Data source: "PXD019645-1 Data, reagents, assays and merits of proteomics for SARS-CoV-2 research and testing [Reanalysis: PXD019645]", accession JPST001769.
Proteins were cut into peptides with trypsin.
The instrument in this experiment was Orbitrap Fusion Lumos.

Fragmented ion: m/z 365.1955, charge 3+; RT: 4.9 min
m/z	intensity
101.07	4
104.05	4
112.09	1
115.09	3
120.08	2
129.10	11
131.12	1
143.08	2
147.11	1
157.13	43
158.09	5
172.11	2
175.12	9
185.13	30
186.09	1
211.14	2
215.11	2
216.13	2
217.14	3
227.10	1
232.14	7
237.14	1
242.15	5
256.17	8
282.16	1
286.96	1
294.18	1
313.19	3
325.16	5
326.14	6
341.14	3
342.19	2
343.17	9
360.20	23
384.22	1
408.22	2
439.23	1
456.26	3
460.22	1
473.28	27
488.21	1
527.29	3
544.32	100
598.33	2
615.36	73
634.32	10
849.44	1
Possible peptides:
- MLSKPENFK [strong]
Mods: none; Chemical formula: C49H80N12O14S; Precursor mass error: +0.8 ppm; Backbone bonds with an ion: 5 of 8; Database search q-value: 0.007; Measured neutral mass: 1092.565 Da; Stretches of unproven order: M1-L2, S3-K4, P5-E6
Peak identities:
101.07	4	n/a
104.05	4	imm(M)
112.09	1	n/a
115.09	3	n/a
120.08	2	imm(F)
129.10	11	y1-H2O
131.12	1	n/a
143.08	2	n/a
147.11	1	y1
157.13	43	n/a
158.09	5	n/a
172.11	2	n/a
175.12	9	n/a
185.13	30	n/a
186.09	1	n/a
211.14	2	n/a
215.11	2	n/a
216.13	2	n/a
217.14	3	a2
227.10	1	n/a
232.14	7	n/a
237.14	1	n/a
242.15	5	n/a
256.17	8	n/a
282.16	1	n/a
286.96	1	n/a
294.18	1	y2
313.19	3	n/a
325.16	5	n/a
326.14	6	n/a
341.14	3	n/a
342.19	2	n/a
343.17	9	n/a
360.20	23	n/a
384.22	1	n/a
408.22	2	y3
439.23	1	n/a
456.26	3	n/a
460.22	1	n/a
473.28	27	n/a
488.21	1	n/a
527.29	3	n/a
544.32	100	n/a
598.33	2	n/a
615.36	73	n/a
634.32	10	y5
849.44	1	y7